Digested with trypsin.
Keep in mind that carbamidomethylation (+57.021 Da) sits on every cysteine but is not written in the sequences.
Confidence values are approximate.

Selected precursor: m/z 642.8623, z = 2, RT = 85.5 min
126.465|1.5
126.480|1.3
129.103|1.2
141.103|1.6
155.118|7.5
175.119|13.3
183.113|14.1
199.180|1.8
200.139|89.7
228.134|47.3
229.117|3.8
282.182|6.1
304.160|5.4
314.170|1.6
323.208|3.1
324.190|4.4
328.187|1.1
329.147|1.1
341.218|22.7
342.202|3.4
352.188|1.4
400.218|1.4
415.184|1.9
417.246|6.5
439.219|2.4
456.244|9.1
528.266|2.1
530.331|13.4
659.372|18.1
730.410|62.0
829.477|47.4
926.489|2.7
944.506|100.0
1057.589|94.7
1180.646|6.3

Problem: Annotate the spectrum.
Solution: 175.119 [y1], 200.139 [a2], 228.134 [b2], 229.117 [int LD], 304.160 [y2], 314.170 [int AEI], 323.208 [b3-18], 324.190 [b3-17], 328.187 [int LDV], 341.218 [b3], 342.202 [int LLD], 400.218 [y3-17], 415.184 [int DVAE], 417.246 [y3], 439.219 [b4-17], 456.244 [b4], 530.331 [y4], 659.372 [y5], 730.410 [y6], 829.477 [y7], 926.489 [y8-18], 944.506 [y8], 1057.589 [y9]

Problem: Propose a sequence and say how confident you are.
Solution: NLLDVAEILER, 99%

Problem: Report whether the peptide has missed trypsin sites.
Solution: Missed sites: 0.